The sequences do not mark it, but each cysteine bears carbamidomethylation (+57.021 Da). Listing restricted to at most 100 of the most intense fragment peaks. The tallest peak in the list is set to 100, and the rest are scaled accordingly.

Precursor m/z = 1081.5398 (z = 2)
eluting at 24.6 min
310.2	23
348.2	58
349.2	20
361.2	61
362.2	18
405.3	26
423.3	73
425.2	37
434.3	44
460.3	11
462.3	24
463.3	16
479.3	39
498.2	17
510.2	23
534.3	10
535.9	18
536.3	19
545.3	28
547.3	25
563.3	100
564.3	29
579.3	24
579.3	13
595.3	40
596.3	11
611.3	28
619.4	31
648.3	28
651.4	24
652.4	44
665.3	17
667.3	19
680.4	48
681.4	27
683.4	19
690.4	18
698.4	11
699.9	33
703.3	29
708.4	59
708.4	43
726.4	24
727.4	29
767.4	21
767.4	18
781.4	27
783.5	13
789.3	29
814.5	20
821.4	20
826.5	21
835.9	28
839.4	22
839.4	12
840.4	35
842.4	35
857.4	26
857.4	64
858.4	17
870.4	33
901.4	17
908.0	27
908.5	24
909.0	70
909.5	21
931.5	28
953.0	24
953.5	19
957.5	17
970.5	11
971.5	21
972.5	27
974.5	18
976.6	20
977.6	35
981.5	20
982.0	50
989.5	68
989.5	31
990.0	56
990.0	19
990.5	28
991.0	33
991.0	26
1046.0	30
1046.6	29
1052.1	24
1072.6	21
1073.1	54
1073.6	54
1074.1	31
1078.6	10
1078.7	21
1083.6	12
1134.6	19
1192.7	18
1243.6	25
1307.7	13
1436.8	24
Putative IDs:
- AIYGGTYMLDTPIDEVLYK | secure, 99%
Modified residues: none
Calculated monoisotopic mass: 2161.0653 Da
Organism: Saccharomyces cerevisiae
Cleavage: one end was not made by the enzyme
Order not shown by the fragments: D10-T11, P12-D14, E15-V16, Y18-K19
Fragment assignments:
m/z 310.2: y_2
m/z 423.3: y_3
m/z 651.4: y_5
m/z 976.6: y_8
m/z 1192.7: y_10
m/z 1436.8: y_12
m/z 908.0: y_16 2+
m/z 989.5: y_17 2+
m/z 1046.0: y_18 2+
m/z 348.2: b_3
m/z 405.3: b_4
m/z 462.3: b_5
m/z 563.3: b_6
m/z 726.4: b_7
m/z 857.4: b_8
m/z 970.5: b_9
m/z 545.3: b_6-H2O
m/z 708.4: b_7-H2O
m/z 839.4: b_8-H2O
m/z 698.4: a_7
m/z 1072.6: precursor-H2O 2+
m/z 564.3: b_6 isotope
m/z 858.4: b_8 isotope

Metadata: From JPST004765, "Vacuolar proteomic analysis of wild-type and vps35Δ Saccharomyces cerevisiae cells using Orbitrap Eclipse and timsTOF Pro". The sample was prepared from Saccharomyces cerevisiae. The sample: strain: BY4741; material: isolated vacuoles; genotype: vps35 deletion; time: stationary phase. Peptides were produced with trypsin as the protease. Fragment m/z values are accurate only to about 0.5.